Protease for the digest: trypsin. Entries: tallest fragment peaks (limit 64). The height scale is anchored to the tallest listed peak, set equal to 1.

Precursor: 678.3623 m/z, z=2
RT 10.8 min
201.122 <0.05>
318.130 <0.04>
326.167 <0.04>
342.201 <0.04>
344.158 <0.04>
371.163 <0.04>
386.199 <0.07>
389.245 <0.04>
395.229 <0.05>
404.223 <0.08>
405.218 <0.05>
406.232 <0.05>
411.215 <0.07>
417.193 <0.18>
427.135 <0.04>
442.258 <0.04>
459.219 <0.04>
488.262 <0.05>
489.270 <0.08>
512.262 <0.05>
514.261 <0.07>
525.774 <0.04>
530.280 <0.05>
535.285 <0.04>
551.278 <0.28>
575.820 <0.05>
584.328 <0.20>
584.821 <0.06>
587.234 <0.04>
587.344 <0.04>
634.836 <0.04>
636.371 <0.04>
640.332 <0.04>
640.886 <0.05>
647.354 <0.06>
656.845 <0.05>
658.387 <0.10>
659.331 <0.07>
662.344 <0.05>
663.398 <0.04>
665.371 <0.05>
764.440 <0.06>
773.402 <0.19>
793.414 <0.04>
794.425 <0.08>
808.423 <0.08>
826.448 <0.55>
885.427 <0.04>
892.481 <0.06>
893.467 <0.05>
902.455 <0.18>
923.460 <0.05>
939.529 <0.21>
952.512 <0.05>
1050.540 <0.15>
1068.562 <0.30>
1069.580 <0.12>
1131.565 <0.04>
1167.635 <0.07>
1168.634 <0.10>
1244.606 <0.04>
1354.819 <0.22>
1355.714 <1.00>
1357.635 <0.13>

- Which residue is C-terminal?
  Lysine (K).

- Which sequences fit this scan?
  STVELFKFQEK (99%)

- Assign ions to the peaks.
  551.278 y4, 826.448 y6, 939.529 y7, 1068.562 y8, 1167.635 y9, 584.328 y9 2+, 634.836 y10 2+, 417.193 b4, 530.280 b5, 952.512 b8, 386.199 y3-H2O, 662.344 y5-NH3, 808.423 y6-H2O, 405.218 y6-NH3 2+, 575.820 y9-NH3 2+, 512.262 b5-H2O, 659.331 b6-H2O, 1355.714 parent, 342.201 int. VEL, 489.270 int. VELF, 1168.634 y9 isotope

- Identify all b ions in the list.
  b4, b5 and b8.